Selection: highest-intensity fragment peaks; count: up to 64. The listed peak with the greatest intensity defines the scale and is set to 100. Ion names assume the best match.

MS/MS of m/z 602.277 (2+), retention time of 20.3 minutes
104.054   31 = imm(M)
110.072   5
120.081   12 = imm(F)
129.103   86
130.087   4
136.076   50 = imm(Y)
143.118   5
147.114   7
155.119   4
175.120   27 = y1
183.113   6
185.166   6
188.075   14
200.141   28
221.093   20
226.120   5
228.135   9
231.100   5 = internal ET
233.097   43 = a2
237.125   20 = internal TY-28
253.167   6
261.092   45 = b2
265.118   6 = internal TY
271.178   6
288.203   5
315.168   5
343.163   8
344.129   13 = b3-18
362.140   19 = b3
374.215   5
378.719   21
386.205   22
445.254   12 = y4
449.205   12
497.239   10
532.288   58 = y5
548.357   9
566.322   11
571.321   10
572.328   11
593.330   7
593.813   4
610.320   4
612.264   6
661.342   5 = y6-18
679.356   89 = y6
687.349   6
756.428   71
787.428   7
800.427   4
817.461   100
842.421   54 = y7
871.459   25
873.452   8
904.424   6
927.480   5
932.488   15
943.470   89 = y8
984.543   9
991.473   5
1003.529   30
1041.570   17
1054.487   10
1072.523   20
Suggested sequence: METYFSGNVR [firm]
PTMs: none | Molecular formula: C52H78N14O17S | Calculated monoisotopic mass: 1202.5390 Da | Matched intensity: 45% | Backbone bonds with an ion: 6 of 9 | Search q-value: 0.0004
Likely co-fragmented peptide: AKADPGDIIFR/2 at m/z 601.84, with b2 = 200.141; b3 = 271.178; b4 = 386.205; y4 = 548.357; y7 = 817.461; y8 = 932.488; y9 = 1003.529

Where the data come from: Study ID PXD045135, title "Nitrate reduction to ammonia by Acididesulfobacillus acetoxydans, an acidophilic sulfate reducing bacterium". Organism: Acididesulfobacillus acetoxydans. Sample conditions: strain: DSM 29876; material: cells; medium: anoxic basal medium with glycerol and yeast extract; time: mid-exponential phase; treatment: nitrate as electron acceptor (20 mM nitrate). The protease used was trypsin. Acquisition details: instrument Orbitrap Exploris 480, fragmentation HCD.